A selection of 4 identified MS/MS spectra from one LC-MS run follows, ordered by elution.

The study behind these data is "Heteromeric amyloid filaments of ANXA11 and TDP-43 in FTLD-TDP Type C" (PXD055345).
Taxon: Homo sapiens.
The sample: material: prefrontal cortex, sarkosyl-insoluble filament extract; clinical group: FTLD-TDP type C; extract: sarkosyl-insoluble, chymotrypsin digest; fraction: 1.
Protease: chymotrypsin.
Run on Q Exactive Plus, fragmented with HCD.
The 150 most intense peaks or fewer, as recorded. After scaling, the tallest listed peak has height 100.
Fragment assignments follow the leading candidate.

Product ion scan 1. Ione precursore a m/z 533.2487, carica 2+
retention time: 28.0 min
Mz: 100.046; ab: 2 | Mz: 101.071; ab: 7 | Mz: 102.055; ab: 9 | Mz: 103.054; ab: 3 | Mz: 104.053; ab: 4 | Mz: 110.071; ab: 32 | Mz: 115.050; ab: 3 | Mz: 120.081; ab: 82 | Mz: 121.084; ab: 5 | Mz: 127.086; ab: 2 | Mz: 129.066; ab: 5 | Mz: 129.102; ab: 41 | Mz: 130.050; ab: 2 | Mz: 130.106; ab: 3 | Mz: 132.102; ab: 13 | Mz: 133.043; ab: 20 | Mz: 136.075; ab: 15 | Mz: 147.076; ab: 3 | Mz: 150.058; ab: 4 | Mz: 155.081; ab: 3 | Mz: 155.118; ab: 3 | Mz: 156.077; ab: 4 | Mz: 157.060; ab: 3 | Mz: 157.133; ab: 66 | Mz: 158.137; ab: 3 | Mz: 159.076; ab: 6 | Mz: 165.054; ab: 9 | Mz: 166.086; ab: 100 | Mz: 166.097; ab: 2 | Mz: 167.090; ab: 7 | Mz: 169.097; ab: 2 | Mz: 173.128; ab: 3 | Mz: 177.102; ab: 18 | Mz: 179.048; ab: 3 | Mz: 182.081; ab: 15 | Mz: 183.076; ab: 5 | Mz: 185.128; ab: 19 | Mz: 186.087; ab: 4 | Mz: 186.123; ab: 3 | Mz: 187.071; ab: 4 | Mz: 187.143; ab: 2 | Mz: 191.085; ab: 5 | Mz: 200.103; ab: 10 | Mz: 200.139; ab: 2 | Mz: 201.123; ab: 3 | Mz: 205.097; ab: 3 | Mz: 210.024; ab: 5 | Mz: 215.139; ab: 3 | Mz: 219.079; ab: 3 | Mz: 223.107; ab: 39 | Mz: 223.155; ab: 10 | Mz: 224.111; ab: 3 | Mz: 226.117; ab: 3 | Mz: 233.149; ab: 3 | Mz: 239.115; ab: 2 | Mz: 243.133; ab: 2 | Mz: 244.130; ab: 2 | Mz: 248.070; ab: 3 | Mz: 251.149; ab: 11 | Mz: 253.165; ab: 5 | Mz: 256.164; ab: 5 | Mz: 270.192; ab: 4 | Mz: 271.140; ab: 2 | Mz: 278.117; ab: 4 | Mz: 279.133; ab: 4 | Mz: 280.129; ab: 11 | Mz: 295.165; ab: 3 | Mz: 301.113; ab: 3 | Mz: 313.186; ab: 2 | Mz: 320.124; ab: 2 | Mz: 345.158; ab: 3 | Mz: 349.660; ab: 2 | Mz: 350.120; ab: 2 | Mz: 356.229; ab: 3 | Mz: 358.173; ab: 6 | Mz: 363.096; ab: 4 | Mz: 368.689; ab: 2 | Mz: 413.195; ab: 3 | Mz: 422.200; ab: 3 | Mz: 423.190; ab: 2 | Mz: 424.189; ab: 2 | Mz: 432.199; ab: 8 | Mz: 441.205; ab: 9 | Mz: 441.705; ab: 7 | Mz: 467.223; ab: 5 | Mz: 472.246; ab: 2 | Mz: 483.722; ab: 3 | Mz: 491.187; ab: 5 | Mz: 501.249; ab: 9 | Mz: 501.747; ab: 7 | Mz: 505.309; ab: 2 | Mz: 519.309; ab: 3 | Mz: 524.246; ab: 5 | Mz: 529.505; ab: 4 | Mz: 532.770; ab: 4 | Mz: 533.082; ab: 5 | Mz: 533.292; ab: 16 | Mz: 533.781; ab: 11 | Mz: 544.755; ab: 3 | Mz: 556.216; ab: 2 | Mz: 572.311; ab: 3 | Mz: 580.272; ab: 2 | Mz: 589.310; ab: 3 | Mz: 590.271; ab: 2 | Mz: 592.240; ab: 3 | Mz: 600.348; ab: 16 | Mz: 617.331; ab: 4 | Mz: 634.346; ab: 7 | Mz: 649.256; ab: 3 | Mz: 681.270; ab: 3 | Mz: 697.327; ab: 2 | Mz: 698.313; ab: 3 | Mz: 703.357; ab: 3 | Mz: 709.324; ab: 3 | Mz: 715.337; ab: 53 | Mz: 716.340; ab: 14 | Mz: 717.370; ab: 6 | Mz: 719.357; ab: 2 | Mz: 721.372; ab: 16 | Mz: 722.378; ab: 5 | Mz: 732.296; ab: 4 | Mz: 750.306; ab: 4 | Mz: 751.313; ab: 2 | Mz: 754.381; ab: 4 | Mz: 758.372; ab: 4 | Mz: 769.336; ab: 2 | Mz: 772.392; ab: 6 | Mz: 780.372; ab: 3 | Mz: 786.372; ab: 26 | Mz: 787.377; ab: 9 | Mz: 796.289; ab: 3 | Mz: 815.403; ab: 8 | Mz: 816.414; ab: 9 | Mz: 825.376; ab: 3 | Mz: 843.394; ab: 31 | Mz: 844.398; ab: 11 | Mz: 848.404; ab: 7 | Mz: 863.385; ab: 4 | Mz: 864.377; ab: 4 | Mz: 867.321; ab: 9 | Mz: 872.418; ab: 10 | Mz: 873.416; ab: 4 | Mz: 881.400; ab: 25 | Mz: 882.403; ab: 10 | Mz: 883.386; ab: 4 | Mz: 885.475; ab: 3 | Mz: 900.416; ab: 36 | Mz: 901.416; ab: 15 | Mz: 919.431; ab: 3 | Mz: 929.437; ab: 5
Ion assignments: y1 +F (166.086); y2 +G (223.107); y3 +G (280.129); b2 +LR (270.192); b4 +DS (472.246); b6 +QD (715.337); b6(2+) (358.173); b7 +A (786.372); b8 +G (843.394); b8(2+) (422.200); b9 +G (900.416); y2-18 (205.097); b2-17 (253.165); b6-18 (697.327); b6-17 (698.313); b6-17(2+) (349.660); b8-18 (825.376); b8-18(2+) (413.195); b9-17 (883.386); a8 (815.403); a9 (872.418); parent-18(2+) (524.246); int(AGG) (186.087); int(DAGG) (301.113); Imm-Q (101.071); Imm-F (120.081); Imm-F iso1 (121.084); y1 iso1 (167.090); y2 iso1 (224.111); b6 iso1 (716.340); b7 iso1 (787.377); b8 iso1 (844.398); a9 iso1 (873.416); b9 iso1 (901.416)
Proposed peptide: LRDSQDAGGF
Match probability: 0.95

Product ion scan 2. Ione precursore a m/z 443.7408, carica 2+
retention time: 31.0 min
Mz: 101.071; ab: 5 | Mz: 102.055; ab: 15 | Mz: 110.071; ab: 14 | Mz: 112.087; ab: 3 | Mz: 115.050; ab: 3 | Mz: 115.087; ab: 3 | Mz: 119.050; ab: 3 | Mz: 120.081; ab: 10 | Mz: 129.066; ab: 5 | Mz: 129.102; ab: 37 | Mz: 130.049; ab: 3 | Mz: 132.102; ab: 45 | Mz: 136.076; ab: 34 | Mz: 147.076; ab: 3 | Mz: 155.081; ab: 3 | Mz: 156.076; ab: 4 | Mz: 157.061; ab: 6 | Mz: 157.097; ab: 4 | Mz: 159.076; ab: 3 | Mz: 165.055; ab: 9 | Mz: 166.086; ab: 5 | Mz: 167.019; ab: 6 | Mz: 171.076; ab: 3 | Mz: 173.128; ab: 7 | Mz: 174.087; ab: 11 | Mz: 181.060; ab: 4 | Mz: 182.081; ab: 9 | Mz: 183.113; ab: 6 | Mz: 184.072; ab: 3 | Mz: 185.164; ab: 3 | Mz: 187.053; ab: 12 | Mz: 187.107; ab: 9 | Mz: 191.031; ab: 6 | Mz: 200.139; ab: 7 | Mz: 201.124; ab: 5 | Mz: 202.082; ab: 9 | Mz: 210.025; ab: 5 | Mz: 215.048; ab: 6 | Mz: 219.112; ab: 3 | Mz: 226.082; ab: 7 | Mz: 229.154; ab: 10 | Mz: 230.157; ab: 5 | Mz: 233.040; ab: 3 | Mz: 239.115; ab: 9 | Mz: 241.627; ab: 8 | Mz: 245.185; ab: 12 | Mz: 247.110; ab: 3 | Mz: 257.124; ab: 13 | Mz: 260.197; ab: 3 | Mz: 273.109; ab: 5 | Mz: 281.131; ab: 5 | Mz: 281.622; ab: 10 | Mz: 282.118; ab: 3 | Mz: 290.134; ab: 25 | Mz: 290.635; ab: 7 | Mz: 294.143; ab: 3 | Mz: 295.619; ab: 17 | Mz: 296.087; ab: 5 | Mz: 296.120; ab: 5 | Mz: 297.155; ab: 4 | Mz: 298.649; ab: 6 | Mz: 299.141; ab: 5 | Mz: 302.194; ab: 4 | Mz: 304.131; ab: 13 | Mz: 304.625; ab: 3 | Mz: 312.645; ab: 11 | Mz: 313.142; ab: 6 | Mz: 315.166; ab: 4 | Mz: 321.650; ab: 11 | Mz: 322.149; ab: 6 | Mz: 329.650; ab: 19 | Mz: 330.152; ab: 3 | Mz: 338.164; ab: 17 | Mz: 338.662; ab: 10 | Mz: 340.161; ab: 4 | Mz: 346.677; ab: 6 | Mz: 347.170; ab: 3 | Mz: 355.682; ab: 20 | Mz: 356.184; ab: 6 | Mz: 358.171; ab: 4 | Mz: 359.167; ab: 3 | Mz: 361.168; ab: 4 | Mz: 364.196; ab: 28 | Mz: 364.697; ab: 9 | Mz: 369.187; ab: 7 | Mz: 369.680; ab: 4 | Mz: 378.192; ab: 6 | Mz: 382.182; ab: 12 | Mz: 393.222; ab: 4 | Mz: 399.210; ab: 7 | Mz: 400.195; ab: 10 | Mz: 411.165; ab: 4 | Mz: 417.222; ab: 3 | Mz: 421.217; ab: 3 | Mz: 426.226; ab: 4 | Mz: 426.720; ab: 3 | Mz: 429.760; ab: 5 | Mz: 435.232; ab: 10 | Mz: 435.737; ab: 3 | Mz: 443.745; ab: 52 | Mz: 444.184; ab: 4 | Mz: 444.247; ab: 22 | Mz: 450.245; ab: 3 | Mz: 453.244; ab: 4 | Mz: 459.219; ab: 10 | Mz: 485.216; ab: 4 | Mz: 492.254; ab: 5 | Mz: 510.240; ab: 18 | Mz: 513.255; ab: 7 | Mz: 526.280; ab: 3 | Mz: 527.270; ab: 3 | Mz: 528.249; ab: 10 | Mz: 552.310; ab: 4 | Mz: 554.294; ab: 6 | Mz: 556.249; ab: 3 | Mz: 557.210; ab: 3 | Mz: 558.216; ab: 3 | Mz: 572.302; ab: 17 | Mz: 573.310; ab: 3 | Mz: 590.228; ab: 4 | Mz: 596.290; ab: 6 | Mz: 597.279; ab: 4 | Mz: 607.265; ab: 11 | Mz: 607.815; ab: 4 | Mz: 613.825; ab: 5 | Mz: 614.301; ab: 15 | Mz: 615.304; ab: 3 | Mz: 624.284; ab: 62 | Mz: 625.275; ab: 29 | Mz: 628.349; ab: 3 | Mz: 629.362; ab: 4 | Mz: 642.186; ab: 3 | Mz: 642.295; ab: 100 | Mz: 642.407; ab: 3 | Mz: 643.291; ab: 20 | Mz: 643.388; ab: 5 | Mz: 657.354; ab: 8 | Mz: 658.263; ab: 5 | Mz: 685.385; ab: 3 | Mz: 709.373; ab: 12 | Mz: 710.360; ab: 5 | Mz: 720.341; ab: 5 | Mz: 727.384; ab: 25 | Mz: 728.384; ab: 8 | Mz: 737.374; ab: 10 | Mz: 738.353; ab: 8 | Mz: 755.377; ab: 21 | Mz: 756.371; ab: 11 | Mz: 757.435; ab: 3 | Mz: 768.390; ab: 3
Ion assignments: y1 +L (132.102); y2 +L (245.185); y5 +RQN (643.388); y6 +N (757.435); b3 +ENR (400.195); b4 +Q (528.249); b5 +N (642.295); b5(2+) (321.650); b6 +L (755.377); b6(2+) (378.192); b2-18 (226.082); b3-18 (382.182); b4-18 (510.240); b5-18 (624.284); b5-17 (625.275); b5-18(2+) (312.645); b6-18 (737.374); b6-17 (738.353); b6-18(2+) (369.187); b6-17(2+) (369.680); a1 (102.055); a5 (614.301); a6 (727.384); parent-17(2+) (435.232); int(NRQ) (399.210); int(NRQN) (513.255); Imm-Q (101.071); Imm-R-17 (112.087); b5(2+) iso1 (322.149); parent-17(2+) iso1 (435.737); a5 iso1 (615.304); a6 iso1 (728.384)
Proposed peptide: ENRQNLL
Match probability: 0.90

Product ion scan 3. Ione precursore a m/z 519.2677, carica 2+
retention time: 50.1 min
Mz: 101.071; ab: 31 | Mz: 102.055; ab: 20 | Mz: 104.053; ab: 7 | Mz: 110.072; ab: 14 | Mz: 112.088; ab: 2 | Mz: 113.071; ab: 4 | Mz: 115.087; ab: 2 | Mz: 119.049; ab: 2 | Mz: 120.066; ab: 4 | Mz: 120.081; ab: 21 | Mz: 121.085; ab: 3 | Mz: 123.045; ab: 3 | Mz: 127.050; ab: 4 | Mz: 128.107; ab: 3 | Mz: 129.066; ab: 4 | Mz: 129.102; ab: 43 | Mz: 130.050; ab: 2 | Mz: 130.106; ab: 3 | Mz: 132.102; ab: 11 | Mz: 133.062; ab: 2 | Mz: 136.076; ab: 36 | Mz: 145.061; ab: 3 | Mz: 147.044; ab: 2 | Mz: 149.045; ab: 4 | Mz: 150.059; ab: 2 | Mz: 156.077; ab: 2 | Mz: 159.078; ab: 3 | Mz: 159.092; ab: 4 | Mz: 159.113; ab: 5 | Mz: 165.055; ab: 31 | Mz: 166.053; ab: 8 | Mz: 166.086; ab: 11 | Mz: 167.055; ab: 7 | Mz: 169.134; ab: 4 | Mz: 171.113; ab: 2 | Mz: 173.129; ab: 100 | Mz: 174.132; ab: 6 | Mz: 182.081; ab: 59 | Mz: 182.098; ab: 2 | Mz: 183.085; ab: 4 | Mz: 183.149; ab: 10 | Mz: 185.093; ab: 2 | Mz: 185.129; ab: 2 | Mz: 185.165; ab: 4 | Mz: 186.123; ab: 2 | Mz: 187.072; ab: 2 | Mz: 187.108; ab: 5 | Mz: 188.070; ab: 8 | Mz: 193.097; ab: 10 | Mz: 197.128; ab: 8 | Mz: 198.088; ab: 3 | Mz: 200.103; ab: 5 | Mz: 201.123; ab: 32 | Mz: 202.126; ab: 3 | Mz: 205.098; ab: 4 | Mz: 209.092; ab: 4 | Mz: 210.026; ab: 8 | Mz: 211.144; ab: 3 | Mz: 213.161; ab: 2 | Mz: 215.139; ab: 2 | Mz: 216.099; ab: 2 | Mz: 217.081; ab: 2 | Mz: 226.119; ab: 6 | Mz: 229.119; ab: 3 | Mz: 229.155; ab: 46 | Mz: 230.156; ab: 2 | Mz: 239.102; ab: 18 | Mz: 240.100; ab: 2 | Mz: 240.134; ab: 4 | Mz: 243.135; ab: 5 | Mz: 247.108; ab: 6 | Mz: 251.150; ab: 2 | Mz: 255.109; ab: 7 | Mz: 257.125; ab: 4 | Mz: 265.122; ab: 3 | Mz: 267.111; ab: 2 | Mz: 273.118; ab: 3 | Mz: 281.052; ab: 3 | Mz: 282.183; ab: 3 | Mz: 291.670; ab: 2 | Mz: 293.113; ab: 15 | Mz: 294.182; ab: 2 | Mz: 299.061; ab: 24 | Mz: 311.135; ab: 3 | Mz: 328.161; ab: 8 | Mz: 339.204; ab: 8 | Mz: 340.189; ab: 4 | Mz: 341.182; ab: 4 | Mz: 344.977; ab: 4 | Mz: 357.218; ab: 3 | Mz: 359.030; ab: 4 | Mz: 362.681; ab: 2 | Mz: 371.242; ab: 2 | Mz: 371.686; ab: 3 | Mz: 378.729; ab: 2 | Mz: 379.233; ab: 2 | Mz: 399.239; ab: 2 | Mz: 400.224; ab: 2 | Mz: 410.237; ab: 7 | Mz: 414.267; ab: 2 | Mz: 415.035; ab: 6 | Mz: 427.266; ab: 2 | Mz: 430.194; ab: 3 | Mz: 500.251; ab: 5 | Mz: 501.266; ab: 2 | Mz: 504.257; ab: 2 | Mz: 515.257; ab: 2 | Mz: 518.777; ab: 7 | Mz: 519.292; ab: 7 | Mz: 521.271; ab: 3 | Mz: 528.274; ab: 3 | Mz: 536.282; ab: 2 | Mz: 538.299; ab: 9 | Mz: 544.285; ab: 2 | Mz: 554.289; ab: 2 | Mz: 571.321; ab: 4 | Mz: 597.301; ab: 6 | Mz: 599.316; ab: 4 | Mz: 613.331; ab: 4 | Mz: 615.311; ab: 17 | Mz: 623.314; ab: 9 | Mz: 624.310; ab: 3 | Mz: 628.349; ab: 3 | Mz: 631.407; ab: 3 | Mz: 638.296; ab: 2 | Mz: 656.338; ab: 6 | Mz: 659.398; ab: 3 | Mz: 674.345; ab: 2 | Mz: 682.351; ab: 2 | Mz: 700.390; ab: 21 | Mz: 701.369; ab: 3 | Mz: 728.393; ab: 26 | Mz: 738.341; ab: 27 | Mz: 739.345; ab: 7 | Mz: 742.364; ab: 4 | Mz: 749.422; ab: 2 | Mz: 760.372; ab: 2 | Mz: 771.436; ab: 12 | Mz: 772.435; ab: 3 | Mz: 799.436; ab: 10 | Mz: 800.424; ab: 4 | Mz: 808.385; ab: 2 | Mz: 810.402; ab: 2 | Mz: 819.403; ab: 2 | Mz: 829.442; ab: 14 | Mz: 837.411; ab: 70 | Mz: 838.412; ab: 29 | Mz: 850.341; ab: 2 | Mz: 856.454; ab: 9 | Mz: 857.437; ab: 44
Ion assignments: y1 +Y (182.081); y2 +G (239.102); y5 +REV (623.314); y6 +D (738.341); y7 +V (837.411); b2 +SL (201.123); b5 +VDR (571.321); b7 +EV (799.436); b8 +G (856.454); y7-18 (819.403); b3-18 (282.183); b5-17 (554.289); b6-18 (682.351); a2 (173.129); a7 (771.436); Imm-E (102.055); Imm-R-17 (112.088); Imm-Y (136.076); a2 iso1 (174.132); y1 iso1 (183.085); b2 iso1 (202.126); y6 iso1 (739.345); a7 iso1 (772.435); y7 iso1 (838.412)
Proposed peptide: SLVDREVGY
Match probability: 0.95

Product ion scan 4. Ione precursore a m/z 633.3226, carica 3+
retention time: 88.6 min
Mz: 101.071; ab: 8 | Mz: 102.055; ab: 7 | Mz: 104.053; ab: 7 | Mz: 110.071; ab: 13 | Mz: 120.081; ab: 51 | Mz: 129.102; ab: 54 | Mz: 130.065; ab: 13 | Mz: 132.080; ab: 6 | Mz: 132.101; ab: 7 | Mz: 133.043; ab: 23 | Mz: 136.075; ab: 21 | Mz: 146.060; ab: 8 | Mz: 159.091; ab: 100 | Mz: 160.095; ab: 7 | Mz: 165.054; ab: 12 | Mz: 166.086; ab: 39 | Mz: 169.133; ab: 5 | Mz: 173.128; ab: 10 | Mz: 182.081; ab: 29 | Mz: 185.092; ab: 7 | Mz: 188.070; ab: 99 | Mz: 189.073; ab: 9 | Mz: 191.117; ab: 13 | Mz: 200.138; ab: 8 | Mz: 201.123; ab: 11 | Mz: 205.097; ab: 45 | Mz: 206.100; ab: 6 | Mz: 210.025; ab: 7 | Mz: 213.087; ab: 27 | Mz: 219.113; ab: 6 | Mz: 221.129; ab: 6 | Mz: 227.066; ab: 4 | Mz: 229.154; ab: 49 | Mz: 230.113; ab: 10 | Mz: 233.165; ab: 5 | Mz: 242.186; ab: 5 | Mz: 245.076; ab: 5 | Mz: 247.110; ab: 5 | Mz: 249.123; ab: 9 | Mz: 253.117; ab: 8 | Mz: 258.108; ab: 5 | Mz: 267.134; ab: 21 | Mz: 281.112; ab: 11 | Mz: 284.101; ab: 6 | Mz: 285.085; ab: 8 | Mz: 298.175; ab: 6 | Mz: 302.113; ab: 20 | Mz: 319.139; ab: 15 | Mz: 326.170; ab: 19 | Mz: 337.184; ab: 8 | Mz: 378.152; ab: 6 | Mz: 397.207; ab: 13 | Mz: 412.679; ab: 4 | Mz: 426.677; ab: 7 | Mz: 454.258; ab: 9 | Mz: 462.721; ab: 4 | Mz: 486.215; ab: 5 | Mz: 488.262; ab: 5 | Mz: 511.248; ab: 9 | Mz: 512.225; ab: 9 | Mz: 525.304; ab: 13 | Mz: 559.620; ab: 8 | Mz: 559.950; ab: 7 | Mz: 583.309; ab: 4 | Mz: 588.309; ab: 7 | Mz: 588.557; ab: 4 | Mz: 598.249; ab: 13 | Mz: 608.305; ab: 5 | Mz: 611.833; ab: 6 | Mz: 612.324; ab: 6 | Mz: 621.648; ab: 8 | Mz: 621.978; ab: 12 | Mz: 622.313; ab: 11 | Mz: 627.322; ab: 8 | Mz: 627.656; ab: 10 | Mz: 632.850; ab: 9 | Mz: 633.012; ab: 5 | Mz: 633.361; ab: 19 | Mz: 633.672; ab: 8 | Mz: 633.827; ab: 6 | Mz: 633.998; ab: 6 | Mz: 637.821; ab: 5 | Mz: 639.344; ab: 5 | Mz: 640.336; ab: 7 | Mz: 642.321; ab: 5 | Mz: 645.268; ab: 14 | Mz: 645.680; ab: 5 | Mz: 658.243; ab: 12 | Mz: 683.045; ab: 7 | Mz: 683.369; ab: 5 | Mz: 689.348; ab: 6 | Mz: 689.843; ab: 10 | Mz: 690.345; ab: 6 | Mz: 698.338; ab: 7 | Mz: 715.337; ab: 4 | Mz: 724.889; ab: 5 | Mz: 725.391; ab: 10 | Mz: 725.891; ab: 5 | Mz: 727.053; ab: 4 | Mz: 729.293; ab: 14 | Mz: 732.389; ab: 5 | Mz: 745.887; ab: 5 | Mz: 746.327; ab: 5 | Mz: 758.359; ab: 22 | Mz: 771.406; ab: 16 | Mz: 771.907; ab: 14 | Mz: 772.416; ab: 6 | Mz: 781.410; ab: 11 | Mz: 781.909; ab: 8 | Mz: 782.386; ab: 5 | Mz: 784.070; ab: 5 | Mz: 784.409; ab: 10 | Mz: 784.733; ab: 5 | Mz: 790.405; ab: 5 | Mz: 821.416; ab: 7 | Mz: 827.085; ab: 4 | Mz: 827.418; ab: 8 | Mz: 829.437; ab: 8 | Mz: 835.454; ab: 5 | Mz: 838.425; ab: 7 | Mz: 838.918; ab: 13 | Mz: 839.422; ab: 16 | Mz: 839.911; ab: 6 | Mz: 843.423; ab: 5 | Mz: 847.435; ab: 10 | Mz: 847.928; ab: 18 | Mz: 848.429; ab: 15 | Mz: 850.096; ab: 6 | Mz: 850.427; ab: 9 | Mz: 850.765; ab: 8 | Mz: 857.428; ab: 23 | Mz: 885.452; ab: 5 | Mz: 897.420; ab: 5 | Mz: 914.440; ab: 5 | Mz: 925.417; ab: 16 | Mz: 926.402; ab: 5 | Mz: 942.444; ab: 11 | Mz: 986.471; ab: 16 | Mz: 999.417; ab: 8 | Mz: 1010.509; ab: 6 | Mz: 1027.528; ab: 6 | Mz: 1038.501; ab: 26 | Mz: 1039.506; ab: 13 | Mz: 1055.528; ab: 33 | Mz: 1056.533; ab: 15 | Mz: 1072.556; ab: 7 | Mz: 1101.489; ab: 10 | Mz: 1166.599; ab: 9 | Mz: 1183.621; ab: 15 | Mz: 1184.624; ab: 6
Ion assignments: y1 +W (205.097); y2 +N (319.139); y6 (715.337); y15(2+) (885.452); b2 +QE (258.108); b6 (746.327); b8 +PV (942.444); b9 +I (1055.528); b10 +K (1183.621); b15(2+) (847.435); y2-17 (302.113); b6-17 (729.293); b8-17 (925.417); b8-18(2+) (462.721); b9-17 (1038.501); b10-17 (1166.599); b10-18(2+) (583.309); b12-18(2+) (689.348); b12-17(2+) (689.843); b13-18(2+) (745.887); b14-18(2+) (781.410); b15-18(2+) (838.425); b15-17(2+) (838.918); a1 (101.071); a2 (230.113); a9 (1027.528); parent-18(3+) (627.322); int(PDI) (326.170); int(PDIA) (397.207); int(PDIAN) (511.248); Imm-E (102.055); Imm-M (104.053); Imm-W (159.091); Imm-W iso1 (160.095); y1 iso1 (206.100); parent-18(3+) iso1 (627.656); b12-17(2+) iso1 (690.345); b14-18(2+) iso1 (781.909); b15-17(2+) iso1 (839.422); b9-17 iso1 (1039.506); b9 iso1 (1056.533); b10 iso1 (1184.624)
Proposed peptide: QENSRMPVIKPDIANW
Match probability: 0.90